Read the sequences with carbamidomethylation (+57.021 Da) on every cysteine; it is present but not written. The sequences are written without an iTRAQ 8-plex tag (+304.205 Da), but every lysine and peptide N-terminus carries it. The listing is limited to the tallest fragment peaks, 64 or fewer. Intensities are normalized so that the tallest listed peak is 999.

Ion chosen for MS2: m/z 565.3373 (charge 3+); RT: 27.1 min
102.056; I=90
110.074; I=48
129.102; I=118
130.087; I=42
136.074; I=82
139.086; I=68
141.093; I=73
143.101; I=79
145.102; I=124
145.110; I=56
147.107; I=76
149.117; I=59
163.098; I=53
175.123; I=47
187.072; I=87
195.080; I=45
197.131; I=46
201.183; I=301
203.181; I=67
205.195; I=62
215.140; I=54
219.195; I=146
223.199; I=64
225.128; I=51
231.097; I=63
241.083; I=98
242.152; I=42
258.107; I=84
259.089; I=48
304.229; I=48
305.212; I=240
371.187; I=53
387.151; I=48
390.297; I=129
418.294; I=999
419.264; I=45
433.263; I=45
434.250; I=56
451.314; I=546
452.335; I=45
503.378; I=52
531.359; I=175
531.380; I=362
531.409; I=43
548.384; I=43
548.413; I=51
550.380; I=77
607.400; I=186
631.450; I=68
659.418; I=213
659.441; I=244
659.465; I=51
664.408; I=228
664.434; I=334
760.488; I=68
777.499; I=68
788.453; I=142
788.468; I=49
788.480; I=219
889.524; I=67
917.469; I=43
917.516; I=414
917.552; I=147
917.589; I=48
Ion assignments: y1+ +K = 451.31; y2+ +V = 550.38; y3+ +G = 607.40; y4+ +G = 664.43; y5+ +I = 777.50; b1+ +I = 418.29; b2+ +L = 531.38; b3+ +Q = 659.44; b4+ +E = 788.48; b5+ +E = 917.52; y5-NH3+ = 760.49; y6-NH3+ = 889.52; a1+ = 390.30; a2+ = 503.38; a3+ = 631.45; EE-CO internal = 231.10; EE-H2O internal = 241.08; LQ internal = 242.15; QE internal = 258.11; EE internal = 259.09; LQE internal = 371.19; QEE internal = 387.15; imm E = 102.06; cleaved tag = 305.21
Sequences that fit:
1. ILQEEIGGVK - very high
Calculated mass: 1693.0235 Da | Matched intensity: 58% | Cleavages seen: 9 of 9 | Organism: Arachis hypogaea | Measured neutral mass: 1692.990 Da | Residues whose order the peaks leave open: none

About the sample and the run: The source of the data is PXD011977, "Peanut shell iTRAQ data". The sample under study is from Arachis hypogaea. The sample: run type: fraction series; material: shell; extract: high-pH reversed-phase peptide fraction; itraq channels: mixed treatment conditions. The proteins had been digested by trypsin. Spectra from TripleTOF 5600.